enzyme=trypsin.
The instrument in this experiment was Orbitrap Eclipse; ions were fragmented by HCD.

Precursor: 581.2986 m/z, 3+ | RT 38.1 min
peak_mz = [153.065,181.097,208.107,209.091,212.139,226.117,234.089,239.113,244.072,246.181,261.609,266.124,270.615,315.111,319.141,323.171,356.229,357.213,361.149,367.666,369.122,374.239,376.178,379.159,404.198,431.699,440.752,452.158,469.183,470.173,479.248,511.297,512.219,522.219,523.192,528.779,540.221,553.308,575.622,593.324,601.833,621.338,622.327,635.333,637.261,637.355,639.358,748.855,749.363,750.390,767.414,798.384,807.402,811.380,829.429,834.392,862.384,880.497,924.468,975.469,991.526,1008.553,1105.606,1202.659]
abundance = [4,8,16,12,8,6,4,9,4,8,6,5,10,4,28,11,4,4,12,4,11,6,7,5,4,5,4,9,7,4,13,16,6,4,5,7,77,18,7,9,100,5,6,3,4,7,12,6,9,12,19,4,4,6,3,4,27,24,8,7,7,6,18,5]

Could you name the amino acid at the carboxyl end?
K, lysine.

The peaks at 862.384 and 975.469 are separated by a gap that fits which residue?
It works out to 113.085, which fits leucine or isoleucine (L/I) (residue mass 113.084).

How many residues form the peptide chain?
Residues: 15.

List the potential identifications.
QPC[Carbamidomethyl]T[Dehydrated]APPQLQQHQVK, 90%

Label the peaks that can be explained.
| m/z | ion |
|---|---|
| 208.107 | b_2-H2O |
| 209.091 | b_2-NH3 |
| 226.117 | b_2 |
| 244.072 | int(C[Carbamidomethyl]T[Dehydrated]) |
| 246.181 | y_2 |
| 266.124 | int(QH) |
| 315.111 | int(C[Carbamidomethyl]T[Dehydrated]A) |
| 323.171 | int(PPQ) |
| 356.229 | y_3-H2O |
| 357.213 | y_3-NH3 |
| 369.122 | b_3-NH3 |
| 374.239 | y_3 |
| 440.752 | y_7++ |
| 452.158 | b_4-NH3 |
| 469.183 | b_4 |
| 511.297 | y_4 |
| 523.192 | b_5-NH3 |
| 540.221 | b_5 |
| 553.308 | y_9++ |
| 575.622 | precursor-NH3+++ |
| 593.324 | y_10-NH3++ |
| 601.833 | y_10++ |
| 622.327 | y_5-NH3 |
| 637.355 | y_11++ |
| 639.358 | y_5 |
| 748.855 | b_13++ |
| 749.363 | b_13++ isotope |
| 750.390 | y_6-NH3 |
| 767.414 | y_6 |
| 798.384 | b_14++ |
| 834.392 | a_8 |
| 862.384 | b_8 |
| 880.497 | y_7 |
| 975.469 | b_9 |
| 991.526 | y_8-NH3 |
| 1008.553 | y_8 |
| 1105.606 | y_9 |
| 1202.659 | y_10 |

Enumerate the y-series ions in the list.
y2, y3, y4, y5, y6, y7, y8, y9, y10 and y11.

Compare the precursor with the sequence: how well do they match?
The calculated m/z comes out at 581.2983, for an error of +0.6 ppm.

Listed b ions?
b2, b4, b5, b8, b9, b13 and b14.